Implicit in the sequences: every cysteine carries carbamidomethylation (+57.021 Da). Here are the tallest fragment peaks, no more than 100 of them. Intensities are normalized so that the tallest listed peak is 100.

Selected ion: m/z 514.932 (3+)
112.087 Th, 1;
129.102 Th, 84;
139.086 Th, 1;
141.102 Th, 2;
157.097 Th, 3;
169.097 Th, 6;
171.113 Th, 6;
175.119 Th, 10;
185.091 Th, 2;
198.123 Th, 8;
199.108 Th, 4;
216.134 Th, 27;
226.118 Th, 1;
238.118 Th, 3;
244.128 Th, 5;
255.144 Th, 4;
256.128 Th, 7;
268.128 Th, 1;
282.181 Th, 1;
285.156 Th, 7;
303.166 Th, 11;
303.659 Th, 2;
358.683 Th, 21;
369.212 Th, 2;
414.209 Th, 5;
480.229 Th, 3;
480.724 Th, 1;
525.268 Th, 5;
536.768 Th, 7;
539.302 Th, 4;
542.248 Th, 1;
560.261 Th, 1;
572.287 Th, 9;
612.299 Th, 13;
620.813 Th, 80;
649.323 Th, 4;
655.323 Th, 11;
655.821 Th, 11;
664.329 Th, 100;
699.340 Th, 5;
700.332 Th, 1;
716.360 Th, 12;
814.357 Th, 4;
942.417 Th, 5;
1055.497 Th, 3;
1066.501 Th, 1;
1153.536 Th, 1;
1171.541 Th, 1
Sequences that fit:
* SKSPALQDCPQRR - confident, 99%
Mods: only the fixed ones
Intensity explained: 78%
Bonds covered: 7 of 12
Measured neutral mass: 1541.774 Da
Fragment matches: immonium R-NH3 at 112.087, internal PA-CO at 141.102, internal SP-CO at 157.097, internal PA at 169.097, y1 at 175.119, internal SP at 185.091, b2-H2O at 198.123, b2-NH3 at 199.108, b2 at 216.134, internal PQ at 226.118, internal SPA-H2O at 238.118, internal SPA at 256.128, internal PAL at 282.181, b3-H2O at 285.156, b3 at 303.166, y5^2 at 358.683, internal SPAL at 369.212, y10^3 at 414.209, y7^2 at 480.229, internal PALQD at 525.268, y8^2 at 536.768, y4-NH3 at 539.302, internal CPQR at 542.248, y9^2 at 572.287, y10-NH3^2 at 612.299, y10^2 at 620.813, y11-H2O^2 at 655.323, y11-NH3^2 at 655.821, y11^2 at 664.329, y5-NH3 at 699.340, y5 at 716.360, y6-NH3 at 814.357, y7-NH3 at 942.417, y8-NH3 at 1055.497, b10-H2O at 1066.501

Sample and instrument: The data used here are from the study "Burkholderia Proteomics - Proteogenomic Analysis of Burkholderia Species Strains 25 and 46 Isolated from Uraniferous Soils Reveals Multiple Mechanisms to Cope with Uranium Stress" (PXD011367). Sample origin: Burkholderia sp. H5.7(2011). Proteolysis was carried out with trypsin. The mass spectrometer was Q Exactive.